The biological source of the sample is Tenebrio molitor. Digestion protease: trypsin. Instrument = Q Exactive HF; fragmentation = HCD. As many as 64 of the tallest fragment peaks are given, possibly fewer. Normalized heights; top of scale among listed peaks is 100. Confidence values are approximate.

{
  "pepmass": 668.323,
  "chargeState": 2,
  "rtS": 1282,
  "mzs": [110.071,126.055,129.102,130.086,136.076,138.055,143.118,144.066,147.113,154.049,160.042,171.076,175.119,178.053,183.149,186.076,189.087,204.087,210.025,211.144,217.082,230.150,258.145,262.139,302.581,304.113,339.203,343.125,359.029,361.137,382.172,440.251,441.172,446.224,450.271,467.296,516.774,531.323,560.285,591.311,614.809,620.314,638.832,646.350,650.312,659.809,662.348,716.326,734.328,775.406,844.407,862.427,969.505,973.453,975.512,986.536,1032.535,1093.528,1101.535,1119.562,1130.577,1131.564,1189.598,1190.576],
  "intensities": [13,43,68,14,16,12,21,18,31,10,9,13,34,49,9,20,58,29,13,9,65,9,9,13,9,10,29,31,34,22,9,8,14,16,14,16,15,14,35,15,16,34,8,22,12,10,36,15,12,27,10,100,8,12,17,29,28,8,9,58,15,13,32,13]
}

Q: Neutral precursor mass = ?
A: 1334.631 Da, calculated as (m/z − 1.00728) × 2.

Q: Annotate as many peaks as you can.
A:
147.113,y1
262.139,y2
531.323,y4
646.350,y5
775.406,y6
862.427,y7
975.512,y8
1032.535,y9
516.774,y9^2+
1119.562,y10
560.285,y10^2+
217.082,b2
304.113,b3
361.137,b4
129.102,y1-18
130.086,y1-17
844.407,y7-18
1101.535,y10-18
343.125,b4-18
189.087,a2
659.809,prec-17^2+
258.145,int. SGI

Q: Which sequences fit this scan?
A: SESGISEDRIDK [99%]

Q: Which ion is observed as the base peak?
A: The signal at m/z 862.427 corresponds to y7, namely the last 7 residues (SEDRIDK), charge 1+.

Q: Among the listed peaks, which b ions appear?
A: b2, b3 and b4.

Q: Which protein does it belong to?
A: Uncharacterized protein (GEV33_006799, A0A8J6HJX3), residues 156 to 167.